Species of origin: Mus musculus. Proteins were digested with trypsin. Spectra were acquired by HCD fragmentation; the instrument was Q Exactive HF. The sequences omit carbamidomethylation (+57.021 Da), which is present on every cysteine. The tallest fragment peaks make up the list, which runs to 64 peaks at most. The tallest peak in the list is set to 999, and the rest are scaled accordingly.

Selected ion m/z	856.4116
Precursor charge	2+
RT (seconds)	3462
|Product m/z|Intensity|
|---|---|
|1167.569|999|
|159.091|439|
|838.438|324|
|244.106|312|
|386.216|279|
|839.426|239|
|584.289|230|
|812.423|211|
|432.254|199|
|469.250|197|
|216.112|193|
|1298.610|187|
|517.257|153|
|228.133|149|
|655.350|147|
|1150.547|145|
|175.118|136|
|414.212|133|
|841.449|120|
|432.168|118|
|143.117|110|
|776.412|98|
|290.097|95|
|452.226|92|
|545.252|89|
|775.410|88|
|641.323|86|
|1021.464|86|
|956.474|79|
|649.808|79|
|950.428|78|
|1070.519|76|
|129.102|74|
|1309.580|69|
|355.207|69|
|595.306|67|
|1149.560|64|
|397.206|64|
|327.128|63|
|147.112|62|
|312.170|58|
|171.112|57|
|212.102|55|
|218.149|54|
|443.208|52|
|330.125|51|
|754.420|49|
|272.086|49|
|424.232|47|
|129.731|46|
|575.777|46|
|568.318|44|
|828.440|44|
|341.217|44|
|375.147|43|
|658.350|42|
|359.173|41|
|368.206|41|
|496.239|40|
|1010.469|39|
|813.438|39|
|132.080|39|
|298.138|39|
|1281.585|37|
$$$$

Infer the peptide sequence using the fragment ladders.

The precursor has m/z 856.4116 and charge 2+, which gives a neutral mass of 1710.809 Da.

y-ion ladder, read starting at the C-terminus, from H2O plus a proton (19.018):
y1 147.112: +128.094 = K
y2 218.149: +71.037 = A
y3 355.207: +137.058 = H
y4 469.250: +114.043 = N
y5 568.318: +99.068 = V
y6 655.350: +87.032 = S
y7 754.420: +99.070 = V
y8 841.449: +87.029 = S
y9 956.474: +115.025 = D
y10 1070.519: +114.045 = N
y11 1167.569: +97.050 = P
y12 1298.610: +131.041 = M
The last y ion falls 413.21 short of MH+, which corresponds to an unresolved gap

b ladder (N-terminus first), start = proton (1.007):
b2 171.112: +170.105 = a mass that would fit A + V, or G + L/I
b3 228.133: +57.021 = G
b4 414.212: +186.079 = W
b5 545.252: +131.040 = M

These singly charged ions give only part of the sequence: <gap 170.105>GWMPNDSVSVNHAK.

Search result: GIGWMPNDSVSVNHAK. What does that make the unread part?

GI accounts for the 170.105 gap (calc. 170.106).
The whole peptide comes to 1710.815 Da, against 1710.809 measured.

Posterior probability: 0.99
Peak assignments:
| m/z | ion |
|---|---|
| 147.112 | y1 |
| 218.149 | y2 |
| 355.207 | y3 |
| 469.250 | y4 |
| 568.318 | y5 |
| 655.350 | y6 |
| 754.420 | y7 |
| 841.449 | y8 |
| 956.474 | y9 |
| 1070.519 | y10 |
| 1167.569 | y11 |
| 584.289 | y11(2+) |
| 1298.610 | y12 |
| 649.808 | y12(2+) |
| 171.112 | b2 |
| 228.133 | b3 |
| 414.212 | b4 |
| 545.252 | b5 |
| 129.102 | y1-H2O |
| 452.226 | y4-NH3 |
| 1149.560 | y11-H2O |
| 1150.547 | y11-NH3 |
| 575.777 | y11-NH3(2+) |
| 1281.585 | y12-NH3 |
| 143.117 | a2 |
| 386.216 | a4 |
| 517.257 | a5 |
| 212.102 | internal-PN |
| 216.112 | internal-GW-CO |
| 244.106 | internal-GW |
| 327.128 | internal-PND |
| 375.147 | internal-GWM |
| 159.091 | imm. W |